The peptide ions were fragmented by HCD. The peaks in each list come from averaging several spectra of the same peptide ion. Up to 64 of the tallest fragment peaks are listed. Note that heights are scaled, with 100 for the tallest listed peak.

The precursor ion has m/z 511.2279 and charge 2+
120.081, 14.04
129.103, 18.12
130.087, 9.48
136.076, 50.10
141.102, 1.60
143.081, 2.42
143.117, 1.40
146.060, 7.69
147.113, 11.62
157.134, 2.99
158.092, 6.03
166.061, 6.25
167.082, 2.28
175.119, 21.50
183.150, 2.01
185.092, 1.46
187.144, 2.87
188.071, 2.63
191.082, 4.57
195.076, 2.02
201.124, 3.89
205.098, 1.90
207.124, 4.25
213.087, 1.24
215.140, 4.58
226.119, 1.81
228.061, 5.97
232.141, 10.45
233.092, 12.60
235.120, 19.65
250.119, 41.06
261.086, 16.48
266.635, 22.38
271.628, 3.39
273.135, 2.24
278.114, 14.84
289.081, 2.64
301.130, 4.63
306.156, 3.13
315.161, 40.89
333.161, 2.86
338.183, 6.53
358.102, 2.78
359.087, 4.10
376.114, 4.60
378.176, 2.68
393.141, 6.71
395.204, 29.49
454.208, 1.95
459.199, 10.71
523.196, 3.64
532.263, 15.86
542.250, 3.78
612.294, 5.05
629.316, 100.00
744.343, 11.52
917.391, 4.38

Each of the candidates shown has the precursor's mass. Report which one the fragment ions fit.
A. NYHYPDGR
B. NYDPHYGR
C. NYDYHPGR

B. Count of matched b and y ions: 5 for A, 11 for B and 8 for C.

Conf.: secure
Peak annotations: 136.08 Y immonium | 158.09 y1-NH3 | 175.12 y1 | 185.09 int DP-CO | 207.12 int PH-CO | 213.09 int DP | 232.14 y2 | 235.12 int PH | 250.12 a2 | 261.09 b2-NH3 | 266.64 y4++ | 273.14 int HY-CO | 278.11 b2 | 301.13 int HY | 315.16 y5++ | 376.11 b3-NH3 | 378.18 y3-NH3 | 393.14 b3 | 395.20 y3 | 454.21 y7++ | 532.26 y4 | 612.29 y5-NH3 | 629.32 y5 | 744.34 y6